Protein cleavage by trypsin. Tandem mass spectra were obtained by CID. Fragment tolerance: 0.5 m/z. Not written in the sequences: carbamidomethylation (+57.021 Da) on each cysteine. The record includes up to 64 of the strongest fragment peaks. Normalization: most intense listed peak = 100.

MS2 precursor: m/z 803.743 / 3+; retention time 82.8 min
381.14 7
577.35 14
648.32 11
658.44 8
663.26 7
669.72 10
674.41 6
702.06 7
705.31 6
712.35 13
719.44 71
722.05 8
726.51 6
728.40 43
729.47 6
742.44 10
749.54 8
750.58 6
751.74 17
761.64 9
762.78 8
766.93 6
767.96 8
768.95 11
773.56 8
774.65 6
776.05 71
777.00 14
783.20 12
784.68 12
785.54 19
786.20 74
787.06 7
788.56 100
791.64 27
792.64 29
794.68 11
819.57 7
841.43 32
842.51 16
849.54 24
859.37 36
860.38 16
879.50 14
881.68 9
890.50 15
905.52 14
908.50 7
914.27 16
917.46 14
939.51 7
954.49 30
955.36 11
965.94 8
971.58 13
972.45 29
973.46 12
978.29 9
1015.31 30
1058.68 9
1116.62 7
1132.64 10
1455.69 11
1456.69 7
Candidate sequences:
1. RDEDLLVLPTDAVLFEDSSFK (prob. 0.99)
Modified residues: none | Formula: C108H169N25O37 | Share of listed intensity explained: 47% | Bonds covered: 11 of 20 | Observed mass: 2408.207 Da
Assignments: b14²⁺ = 776.05; b13²⁺ = 719.44; y13²⁺ = 728.40; y7 = 859.37; b7 = 841.43; b18²⁺ = 1015.31; b8 = 954.49; y8 = 972.45; b15²⁺ = 849.54; b7 M+1 = 842.51; y7 M+1 = 860.38; b16²⁺ = 914.27; b17²⁺ = 971.58; y6 = 712.35; y8 M+1 = 973.46; b8 M+1 = 955.36; y13 = 1455.69; b12²⁺ = 669.72; b6 = 742.44; b19²⁺ = 1058.68; y3 = 381.14; y13 M+1 = 1456.69; b14-H2O²⁺ = 766.93